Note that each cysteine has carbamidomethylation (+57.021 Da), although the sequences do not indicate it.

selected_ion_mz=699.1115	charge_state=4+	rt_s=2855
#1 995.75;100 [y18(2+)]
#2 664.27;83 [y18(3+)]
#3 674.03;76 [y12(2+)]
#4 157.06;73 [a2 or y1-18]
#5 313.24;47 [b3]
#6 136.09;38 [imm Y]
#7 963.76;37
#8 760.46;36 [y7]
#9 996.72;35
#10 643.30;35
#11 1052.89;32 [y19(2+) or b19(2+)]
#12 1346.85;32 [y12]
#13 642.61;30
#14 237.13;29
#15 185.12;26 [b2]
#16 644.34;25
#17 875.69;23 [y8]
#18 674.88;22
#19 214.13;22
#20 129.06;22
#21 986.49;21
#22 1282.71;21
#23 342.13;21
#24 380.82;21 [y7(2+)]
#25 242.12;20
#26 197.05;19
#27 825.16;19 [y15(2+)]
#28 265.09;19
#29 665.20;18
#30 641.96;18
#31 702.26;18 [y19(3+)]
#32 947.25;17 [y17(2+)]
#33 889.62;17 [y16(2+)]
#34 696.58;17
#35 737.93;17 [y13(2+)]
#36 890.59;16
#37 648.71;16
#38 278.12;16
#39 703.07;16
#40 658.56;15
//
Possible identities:
- AIQLTYNPDESSKPNM(ox)IDAATLK(me)SR, 0.70
- AIQLTYNPDESSKP(ox)NMIDAATLK(me)SR, 0.10
Neutral mass: 2792.417 Da

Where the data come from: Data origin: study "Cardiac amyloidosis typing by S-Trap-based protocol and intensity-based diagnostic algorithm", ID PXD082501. Origin (species): Homo sapiens. The sample: material: endomyocardial biopsy, amyloid-rich microdissected area; clinical group: cardiac amyloidosis; extract: S-Trap tryptic digest. Protease for the digest: trypsin. Tandem mass spectra were obtained on Orbitrap Fusion by means of HCD fragmentation. Fragments were measured at unit resolution, so match them within 0.5 m/z.